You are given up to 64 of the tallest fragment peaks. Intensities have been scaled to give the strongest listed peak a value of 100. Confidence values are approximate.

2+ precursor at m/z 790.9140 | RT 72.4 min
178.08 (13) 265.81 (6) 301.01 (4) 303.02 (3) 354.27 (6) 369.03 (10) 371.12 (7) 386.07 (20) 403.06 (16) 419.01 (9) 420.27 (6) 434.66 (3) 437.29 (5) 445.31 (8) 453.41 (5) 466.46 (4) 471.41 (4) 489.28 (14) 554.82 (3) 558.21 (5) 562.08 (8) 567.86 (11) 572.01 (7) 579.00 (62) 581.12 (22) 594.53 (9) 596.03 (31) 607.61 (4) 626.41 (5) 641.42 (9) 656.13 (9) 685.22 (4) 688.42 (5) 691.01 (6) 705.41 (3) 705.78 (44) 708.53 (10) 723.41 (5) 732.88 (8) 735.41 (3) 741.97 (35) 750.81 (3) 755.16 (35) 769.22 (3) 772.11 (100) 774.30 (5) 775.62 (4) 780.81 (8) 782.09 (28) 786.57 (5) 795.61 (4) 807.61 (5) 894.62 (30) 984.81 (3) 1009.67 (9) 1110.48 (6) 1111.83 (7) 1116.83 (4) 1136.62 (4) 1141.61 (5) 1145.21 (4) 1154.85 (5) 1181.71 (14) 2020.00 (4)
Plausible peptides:
  AVTGAATDVSEIYKR, probability 0.99
PTMs: none
Calculated mass: 1579.8206 Da
Error: -4.5 ppm
Intensity explained: 25%
Bonds covered: 9 of 14
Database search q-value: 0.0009
From protein: Ion-translocating oxidoreductase complex subunit G (rnfG2, A0A975B7E0)
Protein positions: 169-183
Taxon: Desulfonema limicola
Measured neutral mass: 1579.813 Da
Residues the ladder does not order: T3-A5, E11-I12, Y13-R15
Peak annotations: 466.46 [y3]; 708.53 [y5]; 795.61 [y6]; 894.62 [y7]; 1009.67 [y8]; 1181.71 [y10]; 705.78 [y13++]; 755.16 [y14++]; 471.41 [b6]; 786.57 [b9]; 453.41 [b6-H2O]; 782.09 [parent-H2O++]

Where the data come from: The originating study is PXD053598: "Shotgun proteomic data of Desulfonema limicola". Sample species: Desulfonema limicola str. Jadebusen. Conditions of this sample: strain: Jadebusen; material: cells; extract: whole-cell urea/thiourea lysate, tryptic in-solution digest (shotgun). Digested with trypsin. These spectra were measured on Bruker Daltonics amaZon series. MS2 resolution: low (0.5 m/z tolerance).